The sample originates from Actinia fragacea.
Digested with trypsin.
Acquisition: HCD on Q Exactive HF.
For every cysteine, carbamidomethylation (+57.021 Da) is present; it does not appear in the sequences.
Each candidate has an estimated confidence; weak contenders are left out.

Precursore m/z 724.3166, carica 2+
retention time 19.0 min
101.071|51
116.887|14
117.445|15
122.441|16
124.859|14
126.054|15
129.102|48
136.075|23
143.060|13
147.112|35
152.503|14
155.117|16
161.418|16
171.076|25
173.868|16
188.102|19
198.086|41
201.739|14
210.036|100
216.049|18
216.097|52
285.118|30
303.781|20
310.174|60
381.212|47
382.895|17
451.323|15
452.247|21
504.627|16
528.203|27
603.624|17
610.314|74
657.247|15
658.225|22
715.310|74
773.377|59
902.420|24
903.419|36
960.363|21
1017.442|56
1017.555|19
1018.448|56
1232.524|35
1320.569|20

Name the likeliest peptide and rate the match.
QSSQDEYGTAAYK - 99%

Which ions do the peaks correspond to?
y_6 at 610.314 | p-H2O++ at 715.310 | y_2 at 310.174 | y_7 at 773.377 | y_9 iso1 at 1018.448 | y_9 at 1017.442 | b_2 at 216.097 | a_1 at 101.071 | y_1-H2O at 129.102 | y_3 at 381.212 | b_2-H2O at 198.086 | y_1 at 147.112 | y_11 at 1232.524 | b_3-H2O at 285.118 | b_5-H2O at 528.203 | y_8 at 902.420 | Imm-Y at 136.075 | b_6-NH3 at 658.225 | y_4 at 452.247 | a_2 at 188.102 | b_6-H2O at 657.247

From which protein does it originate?
Gelsolin-like protein 1 isoform X1 (LOC116300252, A0A6P8IE70, Actinia tenebrosa), residues 101 to 113.

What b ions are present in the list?
b2.

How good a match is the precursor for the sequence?
The expected m/z is 724.3204, making the error -5.3 ppm.

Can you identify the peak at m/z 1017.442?
At m/z 1017.442 the ion is y_9, which denotes the last 9 residues (DEYGTAAYK), charge 1+.